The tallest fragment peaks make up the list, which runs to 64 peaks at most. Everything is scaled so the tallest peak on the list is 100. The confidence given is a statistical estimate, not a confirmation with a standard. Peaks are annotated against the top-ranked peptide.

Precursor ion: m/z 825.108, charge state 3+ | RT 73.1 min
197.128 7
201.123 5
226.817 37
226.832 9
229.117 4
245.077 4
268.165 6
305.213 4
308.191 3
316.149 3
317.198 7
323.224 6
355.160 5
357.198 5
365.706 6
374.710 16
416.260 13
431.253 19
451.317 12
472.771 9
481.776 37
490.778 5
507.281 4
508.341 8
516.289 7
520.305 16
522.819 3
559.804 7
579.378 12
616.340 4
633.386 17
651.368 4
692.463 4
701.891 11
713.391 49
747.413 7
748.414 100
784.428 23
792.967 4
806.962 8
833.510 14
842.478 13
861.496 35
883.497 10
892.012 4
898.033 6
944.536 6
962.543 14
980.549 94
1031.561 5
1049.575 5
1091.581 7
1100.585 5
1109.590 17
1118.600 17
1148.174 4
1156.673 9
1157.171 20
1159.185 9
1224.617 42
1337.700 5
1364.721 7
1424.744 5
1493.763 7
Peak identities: 748.41 is b5+, 980.55 is y10+, 713.39 is y7+, 1224.62 is y12+, 481.78 is y10-H2O++, 861.50 is b6+, 784.43 is y8+, 1109.59 is y11+, 1118.60 is b9-H2O+, 633.39 is b4+, 520.31 is b3+, 962.54 is b7+, 416.26 is y4+, 883.50 is y9+, 197.13 is internal PV, 1091.58 is y11-H2O+, 1493.76 is b12+, 1364.72 is b11+, 944.54 is b7-H2O+, 268.17 is internal PVA, 1049.58 is b8+, 201.12 is internal SI, 1424.74 is y14+, 355.16 is internal PAEG, 490.78 is y10++, 1337.70 is y13+, 357.20 is y7++, 1031.56 is b8-H2O+, 305.21 is tag ion, 229.12 is internal ID, 245.08 is internal DE, 616.34 is y6+, 316.15 is internal SID
Leading candidate: (tmtpro)-GGTIDITSSIDEPVAPAEGIAR - 0.99
Chemical formula: C100[13C]7H178N26[15N]2O38
Monoisotopic mass: 2472.3032 Da
Bonds covered: 15 of 21
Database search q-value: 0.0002
Precursor neutral mass: 2472.302 Da
Stretches of unproven order: G1-T3, A17-E18, G19-R22

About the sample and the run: The digest was prepared with trypsin. The data come from Orbitrap Fusion Lumos.